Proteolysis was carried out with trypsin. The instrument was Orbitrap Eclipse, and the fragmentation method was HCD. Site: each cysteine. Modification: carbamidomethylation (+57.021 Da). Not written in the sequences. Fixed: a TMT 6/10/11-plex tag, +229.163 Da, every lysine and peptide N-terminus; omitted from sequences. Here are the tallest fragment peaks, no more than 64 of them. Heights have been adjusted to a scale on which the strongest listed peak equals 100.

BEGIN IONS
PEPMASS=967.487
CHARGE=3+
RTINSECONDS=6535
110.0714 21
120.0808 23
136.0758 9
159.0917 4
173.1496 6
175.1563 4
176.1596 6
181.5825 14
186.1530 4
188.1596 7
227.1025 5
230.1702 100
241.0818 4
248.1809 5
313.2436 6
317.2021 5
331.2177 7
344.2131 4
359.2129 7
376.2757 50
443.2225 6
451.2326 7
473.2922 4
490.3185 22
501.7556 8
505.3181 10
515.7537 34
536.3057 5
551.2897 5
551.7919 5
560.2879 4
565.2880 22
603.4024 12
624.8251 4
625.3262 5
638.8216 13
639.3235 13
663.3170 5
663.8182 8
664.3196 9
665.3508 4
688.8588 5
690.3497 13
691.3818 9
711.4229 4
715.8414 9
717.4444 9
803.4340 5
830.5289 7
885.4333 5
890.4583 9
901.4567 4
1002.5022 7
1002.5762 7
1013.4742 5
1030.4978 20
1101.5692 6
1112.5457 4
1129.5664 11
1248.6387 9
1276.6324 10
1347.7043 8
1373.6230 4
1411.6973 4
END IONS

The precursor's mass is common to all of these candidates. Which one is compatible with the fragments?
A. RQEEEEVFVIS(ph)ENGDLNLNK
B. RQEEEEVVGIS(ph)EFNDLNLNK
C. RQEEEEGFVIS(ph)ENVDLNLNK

Option A.

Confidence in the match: 99%
Interpreted peaks: 230.17 [intact tag], 376.28 [y1], 515.75 [b6++], 120.08 [imm(F)], 490.32 [y2], 565.29 [b7++], 1030.50 [b6], 639.32 [b8++ 13C], 638.82 [b8++], 603.40 [y3], 1129.57 [b7], 1276.63 [b8], 717.44 [y4], 1248.64 [a8], 1002.58 [y7], 451.23 [b5++], 1002.50 [a6], 830.53 [y5], 1101.57 [a7], 1013.47 [b6-NH3], 901.46 [b5], 1112.55 [b7-NH3], 473.29 [y2-NH3]